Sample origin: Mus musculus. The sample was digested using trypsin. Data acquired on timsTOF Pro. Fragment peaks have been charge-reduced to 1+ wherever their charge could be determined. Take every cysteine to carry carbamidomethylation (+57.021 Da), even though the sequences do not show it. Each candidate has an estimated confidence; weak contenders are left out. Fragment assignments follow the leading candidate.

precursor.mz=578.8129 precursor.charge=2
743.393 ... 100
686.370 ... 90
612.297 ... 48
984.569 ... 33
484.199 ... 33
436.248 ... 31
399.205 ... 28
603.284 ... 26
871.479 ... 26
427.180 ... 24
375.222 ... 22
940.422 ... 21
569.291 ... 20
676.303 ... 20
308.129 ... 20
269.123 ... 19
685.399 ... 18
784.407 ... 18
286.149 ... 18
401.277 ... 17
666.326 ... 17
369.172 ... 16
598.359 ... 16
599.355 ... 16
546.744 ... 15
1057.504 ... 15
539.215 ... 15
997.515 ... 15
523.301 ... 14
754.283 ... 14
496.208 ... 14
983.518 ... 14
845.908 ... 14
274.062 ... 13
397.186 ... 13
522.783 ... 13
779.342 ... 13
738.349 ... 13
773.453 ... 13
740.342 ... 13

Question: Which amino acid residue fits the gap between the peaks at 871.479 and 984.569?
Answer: The difference is 113.090, which corresponds to leucine or isoleucine (L/I), residue mass 113.084.

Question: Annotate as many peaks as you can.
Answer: y3 +DIK (375.222), y6 +PDV (686.370), y7 +G (743.393), y8 +K (871.479), y8^2 (436.248), y9 +L (984.569), int. PDVD (427.180)

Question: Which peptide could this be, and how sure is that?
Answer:
1) GDLKGPDVDIK [0.99]

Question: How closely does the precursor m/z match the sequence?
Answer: Calculated m/z 578.8141 implies an error of -2.0 ppm.